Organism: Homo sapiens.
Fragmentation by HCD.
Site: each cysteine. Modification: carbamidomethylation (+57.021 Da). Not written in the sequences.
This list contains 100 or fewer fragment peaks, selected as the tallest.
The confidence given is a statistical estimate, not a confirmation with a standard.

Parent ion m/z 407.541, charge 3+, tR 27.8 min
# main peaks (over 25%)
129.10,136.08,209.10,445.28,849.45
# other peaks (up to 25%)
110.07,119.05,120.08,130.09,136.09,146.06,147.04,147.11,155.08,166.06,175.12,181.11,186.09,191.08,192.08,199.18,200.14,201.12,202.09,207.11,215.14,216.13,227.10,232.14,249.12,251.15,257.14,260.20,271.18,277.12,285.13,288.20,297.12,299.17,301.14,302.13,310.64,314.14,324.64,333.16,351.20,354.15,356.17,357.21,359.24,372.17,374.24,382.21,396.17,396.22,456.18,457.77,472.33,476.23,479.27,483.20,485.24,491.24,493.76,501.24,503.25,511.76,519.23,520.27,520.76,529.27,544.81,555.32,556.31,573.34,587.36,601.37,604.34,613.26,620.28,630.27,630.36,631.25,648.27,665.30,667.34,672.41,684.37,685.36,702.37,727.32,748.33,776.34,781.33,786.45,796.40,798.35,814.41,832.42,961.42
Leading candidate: YAHFEQANIK, firm, 99%
Modified residues: none
Molecular formula: C56H81N15O16
Theoretical neutral mass: 1219.5986 Da
Bond coverage: 9 of 9
Species: Homo sapiens
Observed mass: 1219.601 Da
Residues the ladder does not order: none
Identified fragments:
Imm-Y	136.08
int AH	209.10
y1-H2O+	129.10
y4+	445.28
y7+	849.45
Imm-F	120.08
Imm-H	110.07
y1+	147.11
b3+	372.17
y9++	529.27
y5-NH3+	556.31
y9-NH3++	520.76
y8++	493.76
y7-NH3+	832.42
y1-NH3+	130.09
y2+	260.20
y3+	374.24
int AHF	356.17
int AH-CO	181.11
b5+	648.27
int AN	186.09
y5+	573.34
y6+	702.37
int HF	285.13
y8-NH3++	485.24
y3-NH3+	357.21
a2+	207.11
b4+	519.23
b3-H2O+	354.15
int HF-CO	257.14
b5++	324.64
a4+	491.24
y6-NH3+	685.36
b6+	776.34
b5-H2O+	630.27
int FE	277.12
a5+	620.28
y9-H2O++	520.27
y6-H2O+	684.37
int QAN	314.14
int FE-CO	249.12
int ANI	299.17
b8+	961.42